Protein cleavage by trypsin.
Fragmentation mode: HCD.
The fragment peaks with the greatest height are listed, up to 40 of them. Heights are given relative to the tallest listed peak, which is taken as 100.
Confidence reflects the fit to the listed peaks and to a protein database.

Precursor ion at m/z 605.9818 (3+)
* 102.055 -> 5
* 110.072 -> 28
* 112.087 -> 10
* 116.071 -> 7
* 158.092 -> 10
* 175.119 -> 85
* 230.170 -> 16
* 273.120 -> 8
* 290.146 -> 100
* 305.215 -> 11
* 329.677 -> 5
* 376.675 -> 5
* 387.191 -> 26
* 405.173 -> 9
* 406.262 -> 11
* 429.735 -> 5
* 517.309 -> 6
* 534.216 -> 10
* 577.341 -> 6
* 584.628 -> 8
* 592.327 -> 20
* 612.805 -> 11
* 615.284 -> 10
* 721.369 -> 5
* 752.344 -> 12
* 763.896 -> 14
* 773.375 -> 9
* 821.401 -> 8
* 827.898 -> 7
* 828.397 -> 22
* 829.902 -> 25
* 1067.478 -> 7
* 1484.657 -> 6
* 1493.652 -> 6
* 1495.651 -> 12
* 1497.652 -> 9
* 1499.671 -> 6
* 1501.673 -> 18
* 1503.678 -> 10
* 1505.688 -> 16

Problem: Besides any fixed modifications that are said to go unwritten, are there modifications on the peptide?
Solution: Yes; a TMTpro tag on the N-terminus and a TMTpro tag on K5.

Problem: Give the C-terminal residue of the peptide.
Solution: Residue: arginine (R).

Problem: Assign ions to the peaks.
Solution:
ion	m/z
y2	290.146
y1	175.119
b3	592.327
b8++	763.896
tag ion	305.215
y7++	612.805
b1	406.262
immonium R-NH3	112.087
y4	534.216
y1-NH3	158.092
y3	405.173
b9++	821.401
y2-NH3	273.120
b5++	577.341
b4	721.369
immonium E	102.055

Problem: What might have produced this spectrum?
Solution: (+304.21)-TADEK(+304.21)EEDDR, confident

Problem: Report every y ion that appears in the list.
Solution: y1, y2, y3, y4 and y7.

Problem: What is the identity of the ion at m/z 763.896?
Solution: m/z 763.896 is assigned as b8++, that is, the first 8 residues (TADEKEED), charge 2+.

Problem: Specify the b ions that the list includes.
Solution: b1, b3, b4, b5, b8 and b9.